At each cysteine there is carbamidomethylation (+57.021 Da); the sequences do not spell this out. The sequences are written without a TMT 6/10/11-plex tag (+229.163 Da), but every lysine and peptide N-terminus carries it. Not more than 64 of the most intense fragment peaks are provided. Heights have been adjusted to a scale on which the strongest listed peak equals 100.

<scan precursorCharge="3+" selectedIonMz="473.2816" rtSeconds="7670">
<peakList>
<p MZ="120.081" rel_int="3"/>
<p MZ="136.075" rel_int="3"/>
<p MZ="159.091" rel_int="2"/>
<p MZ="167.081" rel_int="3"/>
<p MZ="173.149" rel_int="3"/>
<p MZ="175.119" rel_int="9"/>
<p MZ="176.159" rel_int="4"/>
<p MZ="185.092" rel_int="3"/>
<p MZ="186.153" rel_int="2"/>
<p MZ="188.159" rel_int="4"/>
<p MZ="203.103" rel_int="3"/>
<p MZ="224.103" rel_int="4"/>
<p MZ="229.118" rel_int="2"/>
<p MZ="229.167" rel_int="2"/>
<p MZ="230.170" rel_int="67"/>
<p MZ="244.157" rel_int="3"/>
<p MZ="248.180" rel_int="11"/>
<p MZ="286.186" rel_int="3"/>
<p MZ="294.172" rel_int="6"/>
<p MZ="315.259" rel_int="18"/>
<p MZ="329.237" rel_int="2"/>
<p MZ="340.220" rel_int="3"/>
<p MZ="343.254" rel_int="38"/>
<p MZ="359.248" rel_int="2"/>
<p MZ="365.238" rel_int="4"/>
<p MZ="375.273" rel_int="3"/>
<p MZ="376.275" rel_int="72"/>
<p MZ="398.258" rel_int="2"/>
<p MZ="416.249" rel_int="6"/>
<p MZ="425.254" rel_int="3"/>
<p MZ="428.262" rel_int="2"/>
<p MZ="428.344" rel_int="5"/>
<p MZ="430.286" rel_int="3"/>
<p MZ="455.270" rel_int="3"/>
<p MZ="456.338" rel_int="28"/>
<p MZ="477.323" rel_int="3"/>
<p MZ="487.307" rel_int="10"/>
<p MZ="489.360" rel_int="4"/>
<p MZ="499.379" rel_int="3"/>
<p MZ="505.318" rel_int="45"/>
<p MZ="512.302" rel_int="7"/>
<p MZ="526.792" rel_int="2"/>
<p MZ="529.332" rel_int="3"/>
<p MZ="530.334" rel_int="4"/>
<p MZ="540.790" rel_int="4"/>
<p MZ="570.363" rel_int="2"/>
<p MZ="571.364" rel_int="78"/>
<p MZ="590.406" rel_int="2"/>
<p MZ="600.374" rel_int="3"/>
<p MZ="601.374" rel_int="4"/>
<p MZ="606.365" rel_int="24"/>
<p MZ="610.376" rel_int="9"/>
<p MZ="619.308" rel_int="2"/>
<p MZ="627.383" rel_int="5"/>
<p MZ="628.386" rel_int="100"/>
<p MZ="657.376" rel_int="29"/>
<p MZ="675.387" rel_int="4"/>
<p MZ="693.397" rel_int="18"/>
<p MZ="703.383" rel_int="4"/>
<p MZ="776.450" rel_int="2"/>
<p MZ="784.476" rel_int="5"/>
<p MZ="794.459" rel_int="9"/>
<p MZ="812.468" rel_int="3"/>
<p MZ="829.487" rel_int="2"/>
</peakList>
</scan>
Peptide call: LLDGPSTEK
Confidence in the match: very strong
Modified residues: only the fixed ones; Calculated mass: 1416.8230 Da; Mass error: -0.0 ppm; Share of listed intensity explained: 75%; From protein: Transcription elongation factor A protein 1 (TCEA1, P23193); Observed mass: 1416.823 Da
Annotated peaks: 376.275: y1, 505.318: y2, 606.365: y3, 693.397: y4, 343.254: b1, 456.338: b2, 571.364: b3, 628.386: b4, 812.468: b6, 359.248: y1-NH3, 487.307: y2-H2O, 244.157: y2-H2O++, 675.387: y4-H2O, 610.376: b4-H2O, 794.459: b6-H2O, 315.259: a1, 428.344: a2, 784.476: a6, 167.081: internal PS-H2O, 185.092: internal PS, 229.118: internal LD, 230.170: cleaved tag

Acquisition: Sample: Homo sapiens. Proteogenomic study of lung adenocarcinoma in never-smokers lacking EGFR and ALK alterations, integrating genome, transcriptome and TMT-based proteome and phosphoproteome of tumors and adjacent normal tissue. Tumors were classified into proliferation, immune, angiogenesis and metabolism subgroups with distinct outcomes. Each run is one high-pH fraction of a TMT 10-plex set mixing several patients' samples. Experimental condition: material: lung tissue; clinical group: never-smoker lung adenocarcinoma without EGFR or ALK alteration; extract: tryptic peptides, high-pH reversed-phase fraction, global proteome; fraction: 20. The peptides come from proteins digested with trypsin. These are HCD spectra acquired on Q Exactive.